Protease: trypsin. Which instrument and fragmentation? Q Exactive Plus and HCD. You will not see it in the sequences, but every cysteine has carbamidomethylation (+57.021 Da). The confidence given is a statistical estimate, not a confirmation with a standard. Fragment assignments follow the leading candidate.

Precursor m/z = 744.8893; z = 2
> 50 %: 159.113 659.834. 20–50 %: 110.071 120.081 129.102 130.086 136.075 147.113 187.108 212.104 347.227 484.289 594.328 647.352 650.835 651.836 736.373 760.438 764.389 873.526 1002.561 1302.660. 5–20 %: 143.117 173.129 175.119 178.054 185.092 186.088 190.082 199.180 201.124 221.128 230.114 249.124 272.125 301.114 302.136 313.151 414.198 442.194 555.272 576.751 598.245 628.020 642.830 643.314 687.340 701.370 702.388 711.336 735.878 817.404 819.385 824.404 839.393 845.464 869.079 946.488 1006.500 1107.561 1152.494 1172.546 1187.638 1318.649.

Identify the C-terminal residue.
That is lysine (K).

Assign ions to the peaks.
147.11: y1, 347.23: y3, 484.29: y4, 647.35: y5, 760.44: y6, 873.53: y7, 1002.56: y8, 1187.64: y10, 594.33: y10²⁺, 1302.66: y11, 651.84: y11²⁺, 701.37: y12²⁺, 187.11: b2, 302.14: b3, 129.10: y1-H2O, 130.09: y1-NH3, 642.83: y11-H2O²⁺, 643.31: y11-NH3²⁺, 598.25: b6-H2O, 711.34: b7-H2O, 824.40: b8-H2O, 159.11: a2, 735.88: parent-H2O²⁺, 736.37: parent-NH3²⁺, 173.13: int. SI-CO, 186.09: int. GQ, 201.12: int. SI, 272.13: int. VDG, 301.11: int. DGQ, 110.07: imm. H, 136.08: imm. Y

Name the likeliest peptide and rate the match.
SVDGQELLYHSIK - confident, 99%

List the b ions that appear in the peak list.
b2 and b3.